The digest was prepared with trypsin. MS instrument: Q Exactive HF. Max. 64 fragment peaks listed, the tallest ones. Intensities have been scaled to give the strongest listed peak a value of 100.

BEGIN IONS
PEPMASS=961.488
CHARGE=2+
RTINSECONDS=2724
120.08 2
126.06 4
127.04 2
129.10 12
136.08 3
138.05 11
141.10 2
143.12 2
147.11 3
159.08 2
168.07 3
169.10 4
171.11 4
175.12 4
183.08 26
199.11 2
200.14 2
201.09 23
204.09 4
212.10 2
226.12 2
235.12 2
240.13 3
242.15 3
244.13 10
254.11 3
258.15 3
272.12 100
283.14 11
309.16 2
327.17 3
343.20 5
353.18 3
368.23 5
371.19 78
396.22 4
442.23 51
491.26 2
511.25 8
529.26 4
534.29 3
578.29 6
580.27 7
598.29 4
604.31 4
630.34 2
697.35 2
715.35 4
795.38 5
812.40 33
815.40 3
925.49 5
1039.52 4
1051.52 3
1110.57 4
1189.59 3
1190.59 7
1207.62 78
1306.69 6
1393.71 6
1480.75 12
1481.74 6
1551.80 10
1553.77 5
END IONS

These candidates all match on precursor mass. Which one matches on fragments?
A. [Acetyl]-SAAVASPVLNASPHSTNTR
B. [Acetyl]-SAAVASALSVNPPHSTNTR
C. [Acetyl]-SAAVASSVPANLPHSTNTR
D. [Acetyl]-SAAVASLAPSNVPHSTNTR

Option C. b and y ions matched in the spectrum: 16 for A, 16 for B, 20 for C and 16 for D.

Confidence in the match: 0.99
Labelled peaks: 175.12 (y1), 491.26 (y4), 578.29 (y5), 715.35 (y6), 925.49 (y8), 1039.52 (y9), 604.31 (y11²⁺), 1306.69 (y12), 1393.71 (y13), 697.35 (y13²⁺), 1480.75 (y14), 1551.80 (y15), 201.09 (b2), 272.12 (b3), 371.19 (b4), 442.23 (b5), 529.26 (b6), 812.40 (b9), 1110.57 (b12), 1207.62 (b13), 795.38 (y7-NH3), 1189.59 (y11-H2O), 183.08 (b2-H2O), 254.11 (b3-H2O), 353.18 (b4-H2O), 511.25 (b6-H2O), 598.29 (b7-H2O), 1190.59 (b13-NH3), 815.40 (b17-NH3²⁺), 244.13 (a3), 343.20 (a4), 141.10 (int PA-CO), 143.12 (int AV-CO), 159.08 (int AS), 169.10 (int PA), 171.11 (int AV), 235.12 (int PH), 240.13 (int VAS-H2O), 242.15 (int AAV), 258.15 (int VAS), 283.14 (int PAN), 396.22 (int PANL)